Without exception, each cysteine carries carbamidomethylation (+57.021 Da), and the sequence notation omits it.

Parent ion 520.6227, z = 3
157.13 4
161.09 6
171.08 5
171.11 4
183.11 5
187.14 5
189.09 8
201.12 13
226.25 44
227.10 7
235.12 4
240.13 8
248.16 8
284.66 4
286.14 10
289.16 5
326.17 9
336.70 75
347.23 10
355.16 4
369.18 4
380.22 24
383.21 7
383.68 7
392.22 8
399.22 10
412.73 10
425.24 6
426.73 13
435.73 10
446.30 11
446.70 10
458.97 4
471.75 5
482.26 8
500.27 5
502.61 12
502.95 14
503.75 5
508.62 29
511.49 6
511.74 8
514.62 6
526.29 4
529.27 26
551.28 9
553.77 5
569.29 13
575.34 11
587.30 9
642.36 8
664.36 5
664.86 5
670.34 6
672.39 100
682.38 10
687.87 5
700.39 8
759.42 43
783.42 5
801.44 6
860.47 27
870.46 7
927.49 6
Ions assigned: 161.09 = TS-CO internal, 171.08 = TS-H2O internal, 183.11 = LS-H2O internal, 189.09 = TS internal, 201.12 = LS internal, 227.10 = PE internal, 240.13 = b2-H2O, 248.16 = y2, 286.14 = TSP internal, 326.17 = PEV internal, 336.70 = y6++, 347.23 = y3, 369.18 = b3-H2O, 380.22 = y7++, 392.22 = b7-H2O++, 399.22 = LTSP internal, 425.24 = PEVV internal, 435.73 = b8-H2O++, 446.30 = y4, 482.26 = b4-H2O, 500.27 = b4, 514.62 = precursor-H2O+++, 526.29 = PEVVT internal, 569.29 = b5-H2O, 575.34 = y5, 587.30 = b5, 672.39 = y6, 682.38 = b6-H2O, 700.39 = b6, 759.42 = y7, 783.42 = b7-H2O, 801.44 = b7, 860.47 = y8, 870.46 = b8-H2O
Interpretation: EKELSLTSPEVVTK (confidence 99%)
Molecular formula: C68H118N16O25
Monoisotopic mass: 1558.8454 Da
Mass error: +0.6 ppm
Intensity explained: 64%
Bonds covered: 9 of 13
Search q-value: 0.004
Source protein: ERBB-3 BINDING PROTEIN 1 (EBP1, Q96327)
Location: 9-22
Order not fixed by the main ion series: E1-L4, T13-K14

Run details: The sample under study is from Arabidopsis thaliana. Conditions of this sample: strain: Col-0; genotype: wild type; material: shoot; treatment: abscisic acid (ABA); dose: 50 µM; time: 90 min; extract: phosphopeptide enrichment (HAMMOC). Digest: trypsin. Instrument = Q Exactive; fragmentation = HCD.